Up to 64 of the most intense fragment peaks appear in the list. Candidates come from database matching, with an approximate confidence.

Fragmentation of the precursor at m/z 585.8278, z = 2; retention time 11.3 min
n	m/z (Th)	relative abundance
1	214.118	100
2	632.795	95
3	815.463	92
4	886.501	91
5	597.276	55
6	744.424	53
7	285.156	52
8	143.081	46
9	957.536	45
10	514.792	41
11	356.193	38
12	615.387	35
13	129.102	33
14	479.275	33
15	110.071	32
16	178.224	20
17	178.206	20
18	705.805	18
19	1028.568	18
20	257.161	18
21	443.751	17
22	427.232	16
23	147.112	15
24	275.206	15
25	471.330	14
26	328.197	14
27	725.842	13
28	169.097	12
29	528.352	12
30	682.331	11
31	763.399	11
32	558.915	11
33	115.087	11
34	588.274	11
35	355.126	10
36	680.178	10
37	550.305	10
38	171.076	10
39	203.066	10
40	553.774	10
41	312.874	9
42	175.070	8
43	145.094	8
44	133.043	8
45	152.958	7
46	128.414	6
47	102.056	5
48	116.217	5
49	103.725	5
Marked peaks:
mz,ion
147.112,y1+ +K
744.424,y8+
815.463,y9+ +A
886.501,y10+ +A
443.751,y10++
957.536,y11+ +A
479.275,y11++
214.118,b3+ +GVG
285.156,b4+ +A
356.193,b5+ +A
427.232,b6+ +A
129.102,a2+
257.161,a4+
328.197,a5+
115.087,internal AA-CO
143.081,internal AA
102.056,E immonium
Peptide: GVGAAAIAGIGGEK [0.80]; or AAAAAAAIGIHPH [0.10]
More than one sequence is compatible with the scan.
Precursor neutral mass: 1169.641 Da

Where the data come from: Spectra were recorded on Orbitrap Fusion ETD using HCD fragmentation. The sample consists of synthetic peptides.